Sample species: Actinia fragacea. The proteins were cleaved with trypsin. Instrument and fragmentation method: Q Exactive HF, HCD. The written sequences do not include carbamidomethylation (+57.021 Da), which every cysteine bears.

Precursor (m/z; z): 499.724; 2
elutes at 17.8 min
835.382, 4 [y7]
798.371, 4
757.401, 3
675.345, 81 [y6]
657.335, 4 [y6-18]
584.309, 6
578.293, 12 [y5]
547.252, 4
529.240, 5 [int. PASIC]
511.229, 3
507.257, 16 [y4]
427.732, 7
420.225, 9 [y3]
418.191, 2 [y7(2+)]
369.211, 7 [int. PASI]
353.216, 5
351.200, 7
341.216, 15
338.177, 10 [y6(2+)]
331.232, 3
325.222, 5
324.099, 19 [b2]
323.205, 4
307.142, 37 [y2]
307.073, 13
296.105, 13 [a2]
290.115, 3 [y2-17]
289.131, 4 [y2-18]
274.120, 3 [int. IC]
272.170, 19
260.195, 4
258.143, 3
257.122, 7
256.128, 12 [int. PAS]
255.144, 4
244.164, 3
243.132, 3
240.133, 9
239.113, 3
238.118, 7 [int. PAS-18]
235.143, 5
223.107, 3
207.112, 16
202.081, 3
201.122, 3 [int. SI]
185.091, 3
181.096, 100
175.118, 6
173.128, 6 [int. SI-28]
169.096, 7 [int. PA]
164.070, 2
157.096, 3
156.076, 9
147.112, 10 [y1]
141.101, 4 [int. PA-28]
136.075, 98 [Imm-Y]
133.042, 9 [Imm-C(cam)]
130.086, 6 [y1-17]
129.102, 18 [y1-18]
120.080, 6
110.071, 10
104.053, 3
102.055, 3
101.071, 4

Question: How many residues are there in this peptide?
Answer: 8 residues long.

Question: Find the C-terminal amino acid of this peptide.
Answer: K, that is, lysine.

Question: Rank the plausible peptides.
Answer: YCPASICK (99%)

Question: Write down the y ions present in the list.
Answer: y1, y2, y3, y4, y5, y6 and y7.

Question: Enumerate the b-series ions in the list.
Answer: b2.

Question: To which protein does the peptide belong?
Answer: Uncharacterized protein LOC116290838 (LOC116290838, A0A6P8HMD9, Actinia tenebrosa), residues 276 to 283.